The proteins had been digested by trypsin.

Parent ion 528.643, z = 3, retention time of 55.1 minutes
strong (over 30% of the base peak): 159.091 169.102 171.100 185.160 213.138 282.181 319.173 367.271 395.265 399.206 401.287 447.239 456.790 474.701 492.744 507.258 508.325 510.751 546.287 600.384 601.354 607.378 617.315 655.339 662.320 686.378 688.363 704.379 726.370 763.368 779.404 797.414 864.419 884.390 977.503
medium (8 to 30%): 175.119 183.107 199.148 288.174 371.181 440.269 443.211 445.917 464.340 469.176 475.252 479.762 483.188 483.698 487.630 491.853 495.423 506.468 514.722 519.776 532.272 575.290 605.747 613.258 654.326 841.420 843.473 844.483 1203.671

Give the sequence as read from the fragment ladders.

Taking the precursor at m/z 528.643 with its charge of 3+, we get a neutral mass of 1582.907 Da.

With water plus a proton (19.018) as the starting point, the y ladder from the C-terminus reads:
y1 175.119: +156.101 = R
y3 319.173: +144.054 = possibly G + S (order not shown)
y5 575.290: +256.117 = a gap consistent with Q + Q
y6 662.320: +87.030 = S
y7 763.368: +101.048 = T
y8 864.419: +101.051 = T
y9 977.503: +113.084 = L/I
y11 1203.671: +226.168 = a gap consistent with L/I + L/I
Step from the last y ion to MH+: 380.24 = an open gap

These steps get as far as [380.24][226.168]LTTS[256.117][144.054]R, leaving the gaps open. L stands for leucine or isoleucine, which have the same mass.

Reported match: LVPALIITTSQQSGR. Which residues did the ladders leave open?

LVPA accounts for the 380.24 gap (calc. 380.242).
LI accounts for the 226.168 gap (calc. 226.168).
QQ accounts for the 256.117 gap (calc. 256.117).
SG accounts for the 144.054 gap (calc. 144.053).
Calculated mass 1582.904 Da; observed 1582.907 Da.

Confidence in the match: 99%
Fragment matches: 175.119 (y1) | 319.173 (y3) | 575.290 (y5) | 662.320 (y6) | 686.378 (y13++) | 763.368 (y7) | 864.419 (y8) | 977.503 (y9) | 1203.671 (y11)